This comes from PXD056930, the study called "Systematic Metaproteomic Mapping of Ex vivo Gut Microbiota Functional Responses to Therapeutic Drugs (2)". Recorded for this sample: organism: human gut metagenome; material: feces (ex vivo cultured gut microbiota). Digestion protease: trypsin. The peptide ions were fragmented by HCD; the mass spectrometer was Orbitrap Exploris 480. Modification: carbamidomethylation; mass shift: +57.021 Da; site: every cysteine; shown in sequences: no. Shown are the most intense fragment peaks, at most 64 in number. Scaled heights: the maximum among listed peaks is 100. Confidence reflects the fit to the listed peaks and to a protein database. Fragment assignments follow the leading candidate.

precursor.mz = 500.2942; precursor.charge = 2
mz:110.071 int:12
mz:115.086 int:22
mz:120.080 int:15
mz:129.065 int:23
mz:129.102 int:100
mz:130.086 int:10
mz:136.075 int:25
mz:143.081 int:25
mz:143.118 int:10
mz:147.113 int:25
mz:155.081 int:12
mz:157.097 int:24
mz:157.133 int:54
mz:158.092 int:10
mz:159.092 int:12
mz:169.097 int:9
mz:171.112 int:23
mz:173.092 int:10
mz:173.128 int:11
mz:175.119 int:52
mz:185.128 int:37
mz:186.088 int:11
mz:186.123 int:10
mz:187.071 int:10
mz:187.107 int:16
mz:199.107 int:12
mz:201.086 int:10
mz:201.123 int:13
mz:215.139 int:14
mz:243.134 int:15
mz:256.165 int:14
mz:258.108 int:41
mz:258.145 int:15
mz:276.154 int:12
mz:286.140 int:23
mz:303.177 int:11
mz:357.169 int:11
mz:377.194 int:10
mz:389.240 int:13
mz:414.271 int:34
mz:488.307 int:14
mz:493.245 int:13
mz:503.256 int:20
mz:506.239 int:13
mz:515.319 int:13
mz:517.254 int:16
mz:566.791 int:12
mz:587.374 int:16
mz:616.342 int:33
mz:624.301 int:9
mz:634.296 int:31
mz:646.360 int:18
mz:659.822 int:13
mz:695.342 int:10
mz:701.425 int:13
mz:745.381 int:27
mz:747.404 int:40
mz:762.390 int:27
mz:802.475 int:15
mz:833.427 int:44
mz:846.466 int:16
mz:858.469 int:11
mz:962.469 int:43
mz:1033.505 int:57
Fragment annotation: 129.065 [b2], 129.102 [y1-H2O], 130.086 [y1-NH3], 147.113 [y1], 258.145 [y2-H2O], 276.154 [y2], 389.240 [y3], 488.307 [y4], 587.374 [y5]
Peptide candidates:
1) AGANVVVLEK [highly likely]
Mods: none | Formula: C44H78N12O14 | Calculated monoisotopic mass: 998.5760 Da | Stretches of unproven order: A1-G2, A3-V5